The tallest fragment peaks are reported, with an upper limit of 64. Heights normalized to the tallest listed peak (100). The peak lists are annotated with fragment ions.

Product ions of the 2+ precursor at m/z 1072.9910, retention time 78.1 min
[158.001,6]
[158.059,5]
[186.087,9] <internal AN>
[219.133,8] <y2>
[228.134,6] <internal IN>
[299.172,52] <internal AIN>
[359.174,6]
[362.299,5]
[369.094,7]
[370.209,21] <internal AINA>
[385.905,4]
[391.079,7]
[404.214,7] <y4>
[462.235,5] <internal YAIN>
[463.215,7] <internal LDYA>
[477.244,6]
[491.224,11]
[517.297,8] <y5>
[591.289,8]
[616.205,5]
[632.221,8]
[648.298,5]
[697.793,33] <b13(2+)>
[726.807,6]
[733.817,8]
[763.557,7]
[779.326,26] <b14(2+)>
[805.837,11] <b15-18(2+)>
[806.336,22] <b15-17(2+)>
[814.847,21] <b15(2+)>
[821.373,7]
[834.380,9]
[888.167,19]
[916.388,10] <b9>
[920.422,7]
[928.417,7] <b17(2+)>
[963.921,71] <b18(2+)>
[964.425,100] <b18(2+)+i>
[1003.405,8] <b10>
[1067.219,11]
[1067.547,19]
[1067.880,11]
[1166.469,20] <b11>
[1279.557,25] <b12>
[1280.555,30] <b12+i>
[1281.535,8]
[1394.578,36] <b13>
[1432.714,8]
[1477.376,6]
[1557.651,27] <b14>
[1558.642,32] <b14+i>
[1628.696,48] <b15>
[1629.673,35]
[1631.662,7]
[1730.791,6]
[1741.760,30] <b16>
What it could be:
* SGDARDEANSYLDYAINALS	99%
Modified residues: none | Formula: C90H137N25O36 | Calculated monoisotopic mass: 2143.9658 Da | Matched intensity: 73% | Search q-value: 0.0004 | From protein: C-phycocyanin alpha subunit (cpcA, Q54715) | Position in protein: 143-162 | Precursor neutral mass: 2143.967 Da | Stretches of unproven order: S1-N9, L19-S20

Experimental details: Source species: Synechocystis sp. PCC 6803 substr. GT-S. Recorded for this sample: treatment: BS3 chemical cross-linking. Proteolysis was carried out with trypsin. Instrument of acquisition: Q Exactive HF.